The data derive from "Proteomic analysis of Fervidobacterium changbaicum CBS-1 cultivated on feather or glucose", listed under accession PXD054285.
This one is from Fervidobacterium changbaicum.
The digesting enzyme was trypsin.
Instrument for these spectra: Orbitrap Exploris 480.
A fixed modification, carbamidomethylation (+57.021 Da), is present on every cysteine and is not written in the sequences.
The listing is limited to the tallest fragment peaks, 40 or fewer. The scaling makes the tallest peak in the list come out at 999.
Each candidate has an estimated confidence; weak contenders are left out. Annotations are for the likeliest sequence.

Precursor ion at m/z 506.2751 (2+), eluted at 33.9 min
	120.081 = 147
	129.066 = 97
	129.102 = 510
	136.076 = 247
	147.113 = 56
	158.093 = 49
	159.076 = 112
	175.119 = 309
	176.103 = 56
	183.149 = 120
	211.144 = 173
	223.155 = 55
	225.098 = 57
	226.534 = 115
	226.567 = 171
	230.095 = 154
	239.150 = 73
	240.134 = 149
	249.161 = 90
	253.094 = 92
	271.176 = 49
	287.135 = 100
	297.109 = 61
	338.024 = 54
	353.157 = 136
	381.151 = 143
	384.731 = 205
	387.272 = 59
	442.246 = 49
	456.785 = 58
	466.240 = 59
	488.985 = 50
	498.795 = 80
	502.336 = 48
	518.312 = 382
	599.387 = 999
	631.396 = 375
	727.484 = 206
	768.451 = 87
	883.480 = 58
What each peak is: 175.119 y1, 387.272 y3, 518.312 y4, 631.396 y5, 768.451 y6, 384.731 y6²⁺, 883.480 y7, 442.246 y7²⁺, 129.066 b2, 381.151 b4, 158.093 y1-NH3, 271.176 y2-NH3, 353.157 a4
Call: GADHIMVIR (prob. 99%)
Chemical formula: C43H74N14O12S | Theoretical neutral mass: 1010.5331 Da | Precursor error: +2.5 ppm | Bond coverage: 6 of 8 | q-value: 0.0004 | From protein: LuxR family transcriptional regulator (CBS1_07530, A0ABX5QSV3) | Order taken from the database: G1-A2, V7-I8